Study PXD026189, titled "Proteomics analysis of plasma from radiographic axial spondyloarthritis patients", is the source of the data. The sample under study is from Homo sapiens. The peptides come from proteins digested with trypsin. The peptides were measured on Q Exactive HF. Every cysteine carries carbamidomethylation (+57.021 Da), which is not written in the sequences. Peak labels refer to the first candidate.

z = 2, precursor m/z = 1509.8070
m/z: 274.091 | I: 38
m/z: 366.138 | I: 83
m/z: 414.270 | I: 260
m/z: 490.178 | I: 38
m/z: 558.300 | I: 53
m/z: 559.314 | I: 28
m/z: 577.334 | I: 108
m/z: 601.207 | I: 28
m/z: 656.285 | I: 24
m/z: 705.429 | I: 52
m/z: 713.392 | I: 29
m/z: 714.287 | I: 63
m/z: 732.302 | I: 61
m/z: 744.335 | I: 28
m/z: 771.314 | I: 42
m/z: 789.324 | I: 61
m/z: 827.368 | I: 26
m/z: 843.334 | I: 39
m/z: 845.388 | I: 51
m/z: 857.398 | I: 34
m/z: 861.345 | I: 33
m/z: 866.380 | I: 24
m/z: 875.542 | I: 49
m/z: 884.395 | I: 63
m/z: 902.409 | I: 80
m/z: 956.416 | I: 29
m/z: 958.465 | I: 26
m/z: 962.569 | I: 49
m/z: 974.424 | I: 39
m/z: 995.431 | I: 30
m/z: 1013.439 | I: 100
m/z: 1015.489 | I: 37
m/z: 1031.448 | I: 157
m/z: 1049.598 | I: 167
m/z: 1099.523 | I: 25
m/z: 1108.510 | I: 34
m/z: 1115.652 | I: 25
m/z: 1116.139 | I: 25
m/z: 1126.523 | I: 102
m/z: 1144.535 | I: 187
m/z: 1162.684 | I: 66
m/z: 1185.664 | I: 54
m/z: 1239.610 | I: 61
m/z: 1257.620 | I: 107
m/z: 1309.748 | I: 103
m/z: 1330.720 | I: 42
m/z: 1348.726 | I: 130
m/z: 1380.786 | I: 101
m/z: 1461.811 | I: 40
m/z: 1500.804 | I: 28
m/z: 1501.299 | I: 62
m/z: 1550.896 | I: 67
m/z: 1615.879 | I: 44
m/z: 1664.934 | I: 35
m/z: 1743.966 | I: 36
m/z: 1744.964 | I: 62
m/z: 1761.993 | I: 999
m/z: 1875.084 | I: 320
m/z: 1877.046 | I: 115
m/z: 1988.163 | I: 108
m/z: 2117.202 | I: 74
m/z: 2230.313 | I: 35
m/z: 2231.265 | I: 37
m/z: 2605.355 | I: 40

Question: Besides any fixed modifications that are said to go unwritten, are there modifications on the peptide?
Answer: Negative.

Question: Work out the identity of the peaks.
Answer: 414.27 (y4), 577.33 (y5 +Y), 705.43 (y6 +K), 875.54 (y8 +GL), 962.57 (y9 +S), 1049.60 (y10 +S), 1162.68 (y11 +I), 1309.75 (y12 +F), 1380.79 (y13 +A), 1550.90 (y15 +GL), 1664.93 (y16 +N), 1761.99 (y17 +P), 1875.08 (y18 +L), 1988.16 (y19 +I), 2117.20 (y20 +E), 1115.65 (y21++ +L), 789.32 (b8), 902.41 (b9 +L), 1031.45 (b10 +E), 1144.54 (b11 +I), 1257.62 (b12 +L), 2605.36 (b25), 1743.97 (y17-H2O), 1744.96 (y17-NH3), 656.29 (b7-H2O), 771.31 (b8-H2O), 884.40 (b9-H2O), 1013.44 (b10-H2O), 1126.52 (b11-H2O), 1239.61 (b12-H2O), 1500.80 (parent-H2O++), 1501.30 (parent-NH3++)

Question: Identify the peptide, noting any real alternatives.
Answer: GIETGSEDLEILPNGLAFISSGLKYPGIK, 99%

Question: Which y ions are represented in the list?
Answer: y4, y5, y6, y8, y9, y10, y11, y12, y13, y15, y16, y17, y18, y19, y20 and y21.